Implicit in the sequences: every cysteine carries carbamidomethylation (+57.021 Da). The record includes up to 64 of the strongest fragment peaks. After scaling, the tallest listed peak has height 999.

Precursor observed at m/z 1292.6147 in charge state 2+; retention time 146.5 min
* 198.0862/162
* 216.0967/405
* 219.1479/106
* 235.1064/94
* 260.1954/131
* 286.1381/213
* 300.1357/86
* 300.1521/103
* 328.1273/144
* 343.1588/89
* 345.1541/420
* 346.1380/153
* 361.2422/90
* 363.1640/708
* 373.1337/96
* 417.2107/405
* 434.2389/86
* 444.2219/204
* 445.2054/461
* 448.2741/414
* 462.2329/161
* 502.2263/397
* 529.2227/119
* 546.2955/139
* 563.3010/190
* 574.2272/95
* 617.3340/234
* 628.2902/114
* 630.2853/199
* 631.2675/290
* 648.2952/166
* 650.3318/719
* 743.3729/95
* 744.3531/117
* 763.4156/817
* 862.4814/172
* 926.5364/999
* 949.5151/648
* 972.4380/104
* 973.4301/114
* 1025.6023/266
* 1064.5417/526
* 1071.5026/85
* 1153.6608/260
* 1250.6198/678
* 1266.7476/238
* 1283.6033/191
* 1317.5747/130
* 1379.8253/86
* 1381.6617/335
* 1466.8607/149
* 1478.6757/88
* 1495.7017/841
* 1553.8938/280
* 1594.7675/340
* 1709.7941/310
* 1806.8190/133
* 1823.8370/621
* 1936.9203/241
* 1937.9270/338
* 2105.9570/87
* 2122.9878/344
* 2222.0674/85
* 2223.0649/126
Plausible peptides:
1) QSFVGEINDVNMWDSVLSDSTIK - 99%
Intensity explained: 78%
Cleavages seen: 19 of 22
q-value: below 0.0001
Measured neutral mass: 2583.215 Da
Residues the ladder does not order: Q1-S2, G5-E6, I22-K23
Peak assignments:
* 198.0862/162 <b2-H2O+>
* 216.0967/405 <b2+>
* 219.1479/106 <?>
* 235.1064/94 <int SF>
* 260.1954/131 <y2+>
* 286.1381/213 <int VGE>
* 300.1357/86 <?>
* 300.1521/103 <int GEI>
* 328.1273/144 <?>
* 343.1588/89 <int IND>
* 345.1541/420 <b3-H2O+>
* 346.1380/153 <b3-NH3+>
* 361.2422/90 <y3+>
* 363.1640/708 <b3+>
* 373.1337/96 <?>
* 417.2107/405 <?>
* 434.2389/86 <a4+>
* 444.2219/204 <b4-H2O+>
* 445.2054/461 <b4-NH3+>
* 448.2741/414 <y4+>
* 462.2329/161 <b4+>
* 502.2263/397 <b5-NH3+>
* 529.2227/119 <?>
* 546.2955/139 <?>
* 563.3010/190 <y5+>
* 574.2272/95 <?>
* 617.3340/234 <?>
* 628.2902/114 <?>
* 630.2853/199 <b6-H2O+>
* 631.2675/290 <b6-NH3+>
* 648.2952/166 <b6+>
* 650.3318/719 <y6+>
* 743.3729/95 <b7-H2O+>
* 744.3531/117 <b7-NH3+>
* 763.4156/817 <y7+>
* 862.4814/172 <y8+>
* 926.5364/999 <?>
* 949.5151/648 <y9+>
* 972.4380/104 <b9-H2O+>
* 973.4301/114 <b9-NH3+>
* 1025.6023/266 <?>
* 1064.5417/526 <y10+>
* 1071.5026/85 <b10-H2O+>
* 1153.6608/260 <?>
* 1250.6198/678 <y11+>
* 1266.7476/238 <?>
* 1283.6033/191 <parent-H2O++>
* 1317.5747/130 <b12-NH3+>
* 1379.8253/86 <?>
* 1381.6617/335 <y12+>
* 1466.8607/149 <?>
* 1478.6757/88 <y13-NH3+>
* 1495.7017/841 <y13+>
* 1553.8938/280 <?>
* 1594.7675/340 <y14+>
* 1709.7941/310 <y15+>
* 1806.8190/133 <y16-NH3+>
* 1823.8370/621 <y16+>
* 1936.9203/241 <y17+>
* 1937.9270/338 <y17+ isotope>
* 2105.9570/87 <y19-NH3+>
* 2122.9878/344 <y19+>
* 2222.0674/85 <y20+>
* 2223.0649/126 <y20+ isotope>

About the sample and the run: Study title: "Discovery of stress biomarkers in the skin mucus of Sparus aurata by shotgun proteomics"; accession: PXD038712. The origin of the sample is Sparus aurata. Sample details: material: skin mucus; treatment: hypoxia. enzyme=trypsin. The measurements were made on Q Exactive.